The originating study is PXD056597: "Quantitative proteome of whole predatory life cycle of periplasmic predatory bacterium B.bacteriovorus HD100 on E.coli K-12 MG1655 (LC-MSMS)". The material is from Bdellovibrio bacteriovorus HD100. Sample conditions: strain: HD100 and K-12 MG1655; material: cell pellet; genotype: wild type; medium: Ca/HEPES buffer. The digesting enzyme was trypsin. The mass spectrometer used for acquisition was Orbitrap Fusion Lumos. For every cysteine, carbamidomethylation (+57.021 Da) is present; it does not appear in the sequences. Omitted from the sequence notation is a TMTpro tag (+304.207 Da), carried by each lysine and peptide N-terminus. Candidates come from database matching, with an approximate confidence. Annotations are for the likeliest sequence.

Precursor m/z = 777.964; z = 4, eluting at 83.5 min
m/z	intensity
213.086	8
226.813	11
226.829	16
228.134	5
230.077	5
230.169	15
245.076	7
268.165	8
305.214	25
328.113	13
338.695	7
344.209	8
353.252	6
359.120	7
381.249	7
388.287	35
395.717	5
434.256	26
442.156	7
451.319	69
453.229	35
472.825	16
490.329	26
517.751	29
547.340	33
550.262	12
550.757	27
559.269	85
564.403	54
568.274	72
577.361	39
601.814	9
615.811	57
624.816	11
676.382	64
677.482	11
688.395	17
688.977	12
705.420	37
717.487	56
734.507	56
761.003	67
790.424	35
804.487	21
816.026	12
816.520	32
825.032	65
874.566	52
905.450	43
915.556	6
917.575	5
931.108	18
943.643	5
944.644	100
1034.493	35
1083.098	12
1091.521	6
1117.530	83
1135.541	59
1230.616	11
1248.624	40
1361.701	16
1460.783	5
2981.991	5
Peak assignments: {"944.644": "y6", "1117.530": "b7-H2O", "451.319": "y1", "761.003": "y9++", "825.032": "y10++", "676.382": "b3", "1135.541": "b7", "734.507": "y4", "717.487": "y8++", "564.403": "y2", "874.566": "y11++", "905.450": "b5", "1248.624": "b8", "577.361": "internal SGK", "705.420": "internal QSGK", "790.424": "b4", "1034.493": "b6", "547.340": "b2", "816.520": "y10-NH3++", "434.256": "b1", "490.329": "internal GK", "305.214": "tag ion", "931.108": "y12++", "1361.701": "b9", "472.825": "y6++", "816.026": "y10-H2O++", "688.977": "y7++", "1083.098": "b14++", "1230.616": "b8-H2O", "677.482": "y3", "268.165": "internal PIG", "245.076": "internal DE", "381.249": "internal PIGI", "359.120": "internal END", "228.134": "internal VQ", "230.077": "internal ND", "1460.783": "b10"}
Proposed sequence: ELENDETLLVQSGKPIGILK, almost certain, 99%
PTMs: only the fixed ones
Monoisotopic mass: 3107.8264 Da
Intensity explained: 70%
Backbone bonds with an ion: 18 of 19
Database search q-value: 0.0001
Species: Bdellovibrio bacteriovorus